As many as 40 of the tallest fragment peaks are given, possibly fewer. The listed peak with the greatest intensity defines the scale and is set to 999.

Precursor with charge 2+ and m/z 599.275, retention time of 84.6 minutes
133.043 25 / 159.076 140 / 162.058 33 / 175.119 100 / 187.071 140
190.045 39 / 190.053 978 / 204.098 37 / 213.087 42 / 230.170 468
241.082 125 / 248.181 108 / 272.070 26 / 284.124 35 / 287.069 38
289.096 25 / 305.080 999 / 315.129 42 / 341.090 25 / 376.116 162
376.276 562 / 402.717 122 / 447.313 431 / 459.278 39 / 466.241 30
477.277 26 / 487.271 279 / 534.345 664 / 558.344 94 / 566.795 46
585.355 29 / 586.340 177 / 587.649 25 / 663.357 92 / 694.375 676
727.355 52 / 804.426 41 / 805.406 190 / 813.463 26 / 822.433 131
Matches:
1. (ac)-M(ox)DAQC(cam)SAK(tmt) (confidence 99%)
Share of listed intensity explained: 82%
Backbone bonds with an ion: 7 of 7
From protein: Choline-phosphate cytidylyltransferase A (PCYT1A, P49585)
Location: 1-8
Species: Homo sapiens
Observed mass: 1196.535 Da
Order not fixed by the main ion series: none
Identified fragments:
ion	m/z
C(cam) immonium	133.043
int. SA	159.076
a1	162.058
int. DA	187.071
b1	190.053
whole tag	230.170
b2-CH4SO	241.082
b2-H2O	287.069
int. QC(cam)	289.096
b2	305.080
int. DAQ	315.129
b3	376.116
y1	376.276
y5-H2O 2+	402.717
y2	447.313
y3	534.345
y4	694.375
y5-H2O	804.426
y5-NH3	805.406
y5	822.433

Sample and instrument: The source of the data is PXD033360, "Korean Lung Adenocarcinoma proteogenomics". The sample analysed here came from Homo sapiens. Conditions of this sample: material: lung tissue; clinical group: never-smoker lung adenocarcinoma without EGFR or ALK alteration; extract: tryptic peptides, high-pH reversed-phase fraction, global proteome; fraction: 13. Proteins were digested with trypsin. Tandem mass spectra were obtained on Q Exactive by means of HCD fragmentation.